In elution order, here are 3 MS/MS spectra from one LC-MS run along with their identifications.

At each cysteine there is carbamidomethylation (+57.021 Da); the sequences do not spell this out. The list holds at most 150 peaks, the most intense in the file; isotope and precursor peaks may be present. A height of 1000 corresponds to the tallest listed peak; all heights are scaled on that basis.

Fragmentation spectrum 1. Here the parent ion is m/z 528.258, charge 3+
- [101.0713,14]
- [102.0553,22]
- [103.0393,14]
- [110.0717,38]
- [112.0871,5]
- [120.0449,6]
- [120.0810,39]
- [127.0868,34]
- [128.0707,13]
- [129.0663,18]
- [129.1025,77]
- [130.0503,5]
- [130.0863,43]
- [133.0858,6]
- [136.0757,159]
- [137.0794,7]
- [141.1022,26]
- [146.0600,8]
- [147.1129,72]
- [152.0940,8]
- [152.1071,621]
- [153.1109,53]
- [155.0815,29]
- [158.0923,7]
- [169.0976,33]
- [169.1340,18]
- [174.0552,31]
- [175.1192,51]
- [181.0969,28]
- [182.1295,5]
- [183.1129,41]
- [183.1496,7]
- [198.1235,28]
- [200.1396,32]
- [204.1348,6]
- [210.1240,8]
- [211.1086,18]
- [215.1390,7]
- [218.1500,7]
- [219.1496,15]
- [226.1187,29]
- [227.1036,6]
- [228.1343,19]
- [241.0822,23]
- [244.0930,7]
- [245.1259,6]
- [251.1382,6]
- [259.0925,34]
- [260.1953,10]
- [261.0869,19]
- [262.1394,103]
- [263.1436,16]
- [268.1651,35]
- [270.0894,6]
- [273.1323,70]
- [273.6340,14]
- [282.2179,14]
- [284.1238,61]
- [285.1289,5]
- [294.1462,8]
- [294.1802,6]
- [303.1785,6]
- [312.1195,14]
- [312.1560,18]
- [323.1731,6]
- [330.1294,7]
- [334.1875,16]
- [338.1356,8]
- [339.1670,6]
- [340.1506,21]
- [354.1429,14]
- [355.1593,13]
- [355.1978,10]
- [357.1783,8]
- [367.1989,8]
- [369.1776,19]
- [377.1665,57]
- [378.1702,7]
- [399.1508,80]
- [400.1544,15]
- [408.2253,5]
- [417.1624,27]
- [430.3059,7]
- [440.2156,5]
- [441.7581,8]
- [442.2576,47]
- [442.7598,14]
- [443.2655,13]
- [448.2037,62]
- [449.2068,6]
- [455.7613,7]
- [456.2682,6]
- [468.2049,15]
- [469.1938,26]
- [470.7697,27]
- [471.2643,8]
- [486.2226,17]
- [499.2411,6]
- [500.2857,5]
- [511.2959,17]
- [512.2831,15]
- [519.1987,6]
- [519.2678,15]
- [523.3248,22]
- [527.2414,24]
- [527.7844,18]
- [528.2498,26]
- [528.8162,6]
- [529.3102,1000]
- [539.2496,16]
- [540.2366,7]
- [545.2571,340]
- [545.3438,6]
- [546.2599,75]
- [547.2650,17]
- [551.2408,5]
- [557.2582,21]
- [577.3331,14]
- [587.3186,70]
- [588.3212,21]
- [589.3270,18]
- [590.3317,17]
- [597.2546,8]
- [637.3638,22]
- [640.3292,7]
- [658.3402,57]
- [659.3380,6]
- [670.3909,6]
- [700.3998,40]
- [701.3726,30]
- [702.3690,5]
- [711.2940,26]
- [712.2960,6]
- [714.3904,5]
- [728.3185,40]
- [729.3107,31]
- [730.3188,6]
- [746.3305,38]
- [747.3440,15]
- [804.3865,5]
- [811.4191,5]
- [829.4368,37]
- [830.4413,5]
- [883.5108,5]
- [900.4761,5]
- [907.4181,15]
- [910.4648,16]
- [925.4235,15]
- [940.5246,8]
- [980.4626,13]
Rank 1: QVEEAGDK(+68.03)LPADDK
How sure: 99%
Backbone bonds with an ion: 11 of 13 | Source protein: Chaperone protein DnaK (dnaK, P0A6Z0) | Protein positions: 549-562 | Measured neutral mass: 1581.752 Da | Order taken from the database: Q1-V2, G6-D7
What each peak is: a1 = 101.07 | imm. E = 102.06 | y1-H2O = 129.10 | y1-NH3 = 130.09 | y1 = 147.11 | a2 = 200.14 | b2-H2O = 210.12 | b2-NH3 = 211.11 | b2 = 228.13 | internal AGD = 244.09 | y2 = 262.14 | y2 isotope = 263.14 | y5++ = 273.13 | y5++ isotope = 273.63 | internal PAD = 284.12 | internal PAD isotope = 285.13 | internal EEA-H2O = 312.12 | internal EEA = 330.13 | b3-H2O = 339.17 | b3-NH3 = 340.15 | b3 = 357.18 | internal GDK(+68.03) = 369.18 | y3 = 377.17 | y3 isotope = 378.17 | internal PADD = 399.15 | internal PADD isotope = 400.15 | internal AGDK(+68.03) = 440.22 | y4 = 448.20 | y4 isotope = 449.21 | b4-H2O = 468.20 | b4-NH3 = 469.19 | b4 = 486.22 | b5-H2O = 539.25 | y5 = 545.26 | y5 isotope = 546.26 | y5 2nd isotope = 547.27 | b5 = 557.26 | b6-NH3 = 597.25 | y6-H2O = 640.33 | y6 = 658.34 | y6 isotope = 659.34 | b7-H2O = 711.29 | b7-H2O isotope = 712.30 | b7 = 729.31 | b7 isotope = 730.32 | b8-H2O = 907.42 | b8 = 925.42

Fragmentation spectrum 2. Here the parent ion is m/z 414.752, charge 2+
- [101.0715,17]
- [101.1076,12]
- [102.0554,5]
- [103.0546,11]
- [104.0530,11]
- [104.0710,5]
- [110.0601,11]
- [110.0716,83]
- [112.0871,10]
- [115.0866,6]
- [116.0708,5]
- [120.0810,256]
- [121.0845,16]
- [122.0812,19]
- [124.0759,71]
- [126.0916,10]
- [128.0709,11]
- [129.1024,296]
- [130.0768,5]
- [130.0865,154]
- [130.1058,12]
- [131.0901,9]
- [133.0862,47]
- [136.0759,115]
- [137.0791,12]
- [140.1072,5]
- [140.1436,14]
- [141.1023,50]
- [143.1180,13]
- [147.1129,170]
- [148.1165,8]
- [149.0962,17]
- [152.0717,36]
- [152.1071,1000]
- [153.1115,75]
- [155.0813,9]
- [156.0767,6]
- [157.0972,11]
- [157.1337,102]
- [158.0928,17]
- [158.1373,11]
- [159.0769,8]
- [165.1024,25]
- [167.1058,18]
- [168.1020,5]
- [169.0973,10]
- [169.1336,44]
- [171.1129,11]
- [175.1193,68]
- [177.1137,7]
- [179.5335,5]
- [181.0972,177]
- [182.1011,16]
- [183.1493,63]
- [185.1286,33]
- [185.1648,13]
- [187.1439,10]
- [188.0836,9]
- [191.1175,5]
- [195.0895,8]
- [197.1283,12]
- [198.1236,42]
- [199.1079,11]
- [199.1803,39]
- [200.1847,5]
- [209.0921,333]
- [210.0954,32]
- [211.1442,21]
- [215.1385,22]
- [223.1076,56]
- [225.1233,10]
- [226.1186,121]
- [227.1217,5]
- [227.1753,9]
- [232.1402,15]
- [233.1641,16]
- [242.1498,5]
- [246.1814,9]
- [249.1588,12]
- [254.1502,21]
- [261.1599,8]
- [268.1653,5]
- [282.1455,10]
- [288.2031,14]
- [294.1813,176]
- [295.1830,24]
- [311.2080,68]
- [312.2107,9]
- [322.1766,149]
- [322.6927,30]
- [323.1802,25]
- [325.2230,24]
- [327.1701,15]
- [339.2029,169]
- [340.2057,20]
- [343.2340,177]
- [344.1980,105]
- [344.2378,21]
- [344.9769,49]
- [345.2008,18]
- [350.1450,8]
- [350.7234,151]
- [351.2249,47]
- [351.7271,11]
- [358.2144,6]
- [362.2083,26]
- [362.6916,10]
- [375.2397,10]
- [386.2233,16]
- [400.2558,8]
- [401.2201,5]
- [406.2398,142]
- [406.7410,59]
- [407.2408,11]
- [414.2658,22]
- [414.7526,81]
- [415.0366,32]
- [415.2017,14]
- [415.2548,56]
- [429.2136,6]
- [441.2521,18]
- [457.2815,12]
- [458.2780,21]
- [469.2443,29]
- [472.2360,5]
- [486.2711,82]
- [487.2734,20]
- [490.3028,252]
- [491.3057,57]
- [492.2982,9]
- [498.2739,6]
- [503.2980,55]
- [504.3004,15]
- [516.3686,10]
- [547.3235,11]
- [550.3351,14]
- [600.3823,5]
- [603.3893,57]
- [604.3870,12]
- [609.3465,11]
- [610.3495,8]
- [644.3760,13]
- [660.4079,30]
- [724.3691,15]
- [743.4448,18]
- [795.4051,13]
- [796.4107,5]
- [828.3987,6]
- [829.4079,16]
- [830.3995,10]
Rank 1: ALPGFK(+68.03)K
How sure: 99%
Backbone bonds with an ion: 5 of 6 | Source protein: Elongation factor 4 (lepA, P60787) | Protein positions: 284-290 | Measured neutral mass: 827.489 Da | Order taken from the database: A1-L2
What each peak is: imm. K = 101.11 | imm. F = 120.08 | imm. F isotope = 121.08 | y1-H2O = 129.10 | y1-NH3 = 130.09 | y1-H2O isotope = 130.11 | y1-NH3 isotope = 131.09 | y1 = 147.11 | y1 isotope = 148.12 | a2 = 157.13 | a2 isotope = 158.14 | b2 = 185.13 | internal LPG = 268.17 | a4 = 311.21 | a4 isotope = 312.21 | y5++ = 322.69 | y2-H2O = 325.22 | b4 = 339.20 | b4 isotope = 340.21 | y2 = 343.23 | y2 isotope = 344.24 | internal GFK(+68.03) = 401.22 | prec-NH3++ = 406.24 | prec-NH3++ isotope = 406.74 | prec-NH3++ 2nd isotope = 407.24 | prec++ = 414.75 | prec++ isotope = 415.25 | a5 = 458.28 | b5 = 486.27 | b5 isotope = 487.27 | y3 = 490.30 | y3 isotope = 491.31 | internal PGFK(+68.03) = 498.27 | y4 = 547.32 | y5 = 644.38

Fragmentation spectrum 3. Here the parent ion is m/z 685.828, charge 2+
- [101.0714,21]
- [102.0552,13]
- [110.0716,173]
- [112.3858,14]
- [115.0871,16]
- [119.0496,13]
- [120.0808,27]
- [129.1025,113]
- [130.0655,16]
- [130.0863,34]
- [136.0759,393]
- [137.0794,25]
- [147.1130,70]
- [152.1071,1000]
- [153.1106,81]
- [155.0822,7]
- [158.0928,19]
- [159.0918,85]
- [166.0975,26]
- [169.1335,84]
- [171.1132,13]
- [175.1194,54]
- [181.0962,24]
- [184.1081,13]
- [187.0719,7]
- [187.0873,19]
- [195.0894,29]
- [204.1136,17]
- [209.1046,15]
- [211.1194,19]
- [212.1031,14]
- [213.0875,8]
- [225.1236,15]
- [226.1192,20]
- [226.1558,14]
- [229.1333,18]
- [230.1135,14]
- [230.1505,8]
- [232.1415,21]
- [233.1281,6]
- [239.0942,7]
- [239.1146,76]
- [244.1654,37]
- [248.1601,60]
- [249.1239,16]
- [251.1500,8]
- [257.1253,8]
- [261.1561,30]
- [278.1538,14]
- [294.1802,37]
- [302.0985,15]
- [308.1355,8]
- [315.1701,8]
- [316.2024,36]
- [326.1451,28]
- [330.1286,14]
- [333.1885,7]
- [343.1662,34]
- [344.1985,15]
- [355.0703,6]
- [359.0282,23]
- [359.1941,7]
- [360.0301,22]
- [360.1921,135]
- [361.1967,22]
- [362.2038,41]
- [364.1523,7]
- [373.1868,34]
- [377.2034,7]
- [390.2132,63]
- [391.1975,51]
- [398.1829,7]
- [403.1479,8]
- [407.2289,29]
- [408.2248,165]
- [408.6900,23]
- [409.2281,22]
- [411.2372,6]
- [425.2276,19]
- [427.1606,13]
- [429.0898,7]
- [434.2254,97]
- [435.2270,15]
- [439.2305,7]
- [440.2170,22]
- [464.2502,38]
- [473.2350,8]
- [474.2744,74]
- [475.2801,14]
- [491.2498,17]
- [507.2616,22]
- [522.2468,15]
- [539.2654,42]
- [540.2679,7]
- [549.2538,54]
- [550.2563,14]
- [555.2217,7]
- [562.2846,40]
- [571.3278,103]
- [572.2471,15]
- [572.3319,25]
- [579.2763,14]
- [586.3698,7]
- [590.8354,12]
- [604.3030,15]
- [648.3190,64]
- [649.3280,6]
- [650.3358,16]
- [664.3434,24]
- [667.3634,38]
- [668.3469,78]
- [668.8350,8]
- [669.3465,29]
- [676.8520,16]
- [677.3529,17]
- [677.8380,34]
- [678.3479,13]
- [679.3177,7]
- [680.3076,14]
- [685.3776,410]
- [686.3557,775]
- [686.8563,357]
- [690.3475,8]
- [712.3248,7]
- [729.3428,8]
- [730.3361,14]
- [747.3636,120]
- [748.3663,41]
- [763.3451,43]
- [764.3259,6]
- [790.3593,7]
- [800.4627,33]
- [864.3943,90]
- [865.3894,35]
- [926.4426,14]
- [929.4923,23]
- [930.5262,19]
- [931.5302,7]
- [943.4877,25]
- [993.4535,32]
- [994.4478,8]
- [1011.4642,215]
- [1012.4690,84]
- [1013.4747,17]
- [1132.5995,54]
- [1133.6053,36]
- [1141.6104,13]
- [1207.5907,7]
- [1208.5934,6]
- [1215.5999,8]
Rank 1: K(+68.03)PNACKDEQGR
How sure: 85%
Other contenders: KPNACK(+68.03)DEQGR, probability 5%
Positional isomers that this scan does not fully resolve.
Backbone bonds with an ion: 5 of 10 | Source protein: Inosine-5'-monophosphate dehydrogenase (guaB, P0ADG8) | Protein positions: 207-217 | Measured neutral mass: 1369.641 Da | Order taken from the database: K1-P2, A4-E8
What each peak is, taking the likeliest candidate: imm. Q = 101.07 | imm. E = 102.06 | y1-NH3 = 158.09 | a1 = 169.13 | y1 = 175.12 | y2 = 232.14 | b2 = 294.18 | y3-NH3 = 343.17 | y3 = 360.19 | y3 isotope = 361.20 | b3-H2O = 390.21 | b3-NH3 = 391.20 | b3 = 408.22 | b3 isotope = 409.23 | b7-H2O = 864.39 | b8-H2O = 993.45 | b8 = 1011.46 | b8 isotope = 1012.47 | b8 2nd isotope = 1013.47

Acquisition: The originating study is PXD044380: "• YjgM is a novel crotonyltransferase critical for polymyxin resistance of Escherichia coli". This sample is of Escherichia coli origin. Recorded for this sample: material: whole-cell protein; genotype: wild type; extract: crotonyl-lysine peptide enrichment. Digestion was done with trypsin. MS/MS on Q Exactive, fragmentation by HCD.